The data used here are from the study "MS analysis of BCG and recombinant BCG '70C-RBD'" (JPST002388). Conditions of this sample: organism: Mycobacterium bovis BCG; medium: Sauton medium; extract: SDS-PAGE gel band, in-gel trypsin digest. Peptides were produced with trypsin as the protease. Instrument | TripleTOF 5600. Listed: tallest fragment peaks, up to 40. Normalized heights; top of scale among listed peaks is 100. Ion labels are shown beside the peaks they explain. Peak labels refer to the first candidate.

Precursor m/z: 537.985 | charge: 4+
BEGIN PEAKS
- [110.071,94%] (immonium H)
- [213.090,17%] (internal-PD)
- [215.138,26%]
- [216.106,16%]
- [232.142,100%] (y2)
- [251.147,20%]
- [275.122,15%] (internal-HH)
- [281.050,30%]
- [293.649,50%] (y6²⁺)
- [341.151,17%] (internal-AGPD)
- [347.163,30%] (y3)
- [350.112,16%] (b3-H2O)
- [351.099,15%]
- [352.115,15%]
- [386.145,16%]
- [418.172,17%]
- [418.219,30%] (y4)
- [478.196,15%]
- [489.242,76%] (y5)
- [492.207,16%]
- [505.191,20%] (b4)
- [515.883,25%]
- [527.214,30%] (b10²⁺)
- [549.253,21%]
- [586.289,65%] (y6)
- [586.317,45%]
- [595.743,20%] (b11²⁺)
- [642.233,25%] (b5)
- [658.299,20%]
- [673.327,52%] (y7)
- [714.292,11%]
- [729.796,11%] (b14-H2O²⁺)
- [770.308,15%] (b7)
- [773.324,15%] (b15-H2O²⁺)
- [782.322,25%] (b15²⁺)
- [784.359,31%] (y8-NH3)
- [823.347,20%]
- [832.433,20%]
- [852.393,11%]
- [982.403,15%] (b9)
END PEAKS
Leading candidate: DDHHHAGPDAHASQSPAAN(+0.98)GR
Match probability: 0.99
Elemental formula: C86H125N33O33
Monoisotopic mass: 2147.9118 Da
Intensity explained: 68%
Residues the ladder does not order: D1-H4, A6-G7, P8-D9, A12-Q14, G20-R21